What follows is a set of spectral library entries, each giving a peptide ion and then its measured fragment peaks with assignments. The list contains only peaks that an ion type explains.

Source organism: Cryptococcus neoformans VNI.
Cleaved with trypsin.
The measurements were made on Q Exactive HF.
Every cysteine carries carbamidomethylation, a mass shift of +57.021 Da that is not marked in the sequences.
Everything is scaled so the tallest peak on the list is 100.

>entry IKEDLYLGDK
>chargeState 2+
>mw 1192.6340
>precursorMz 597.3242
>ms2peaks
84.0813 = 6 imm(K-NH3)
86.0969 = 22 imm(L/I)
101.1077 = 1 imm(K)
129.1023 = 100 y1-H2O
130.0863 = 2 y1-NH3
136.0759 = 1 imm(Y)
147.1128 = 7 y1
225.1599 = 2 b2-NH3
242.1861 = 22 b2
262.1395 = 1 y2
319.1609 = 8 y3
371.2284 = 6 b3
432.2454 = 4 y4
486.2557 = 3 b4
532.2678 = 2 y9-NH3²⁺
540.7820 = 20 y9²⁺
588.3180 = 2 precursor-H2O²⁺
595.3091 = 4 y5
708.3918 = 3 y6
823.4170 = 3 y7
952.4623 = 5 y8
Certainty: 99%

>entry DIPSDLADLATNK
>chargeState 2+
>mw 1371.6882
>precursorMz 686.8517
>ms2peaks
70.0658 = 49 imm(P)
86.0969 = 70 imm(L/I)
129.1021 = 11 y1-H2O
147.1127 = 8 y1
201.1233 = 87 a2
229.1179 = 23 b2
261.1549 = 7 y2
300.1187 = 18 PSD internal
362.2022 = 10 y3
385.2079 = 6 a4
413.2023 = 9 b4
433.2395 = 7 y4
484.2398 = 5 PSDLA internal
546.3240 = 8 y5
572.7952 = 100 y11²⁺
599.2649 = 6 PSDLAD internal
661.3515 = 7 y6
712.3455 = 3 b7
732.3904 = 10 y7
Certainty: 99%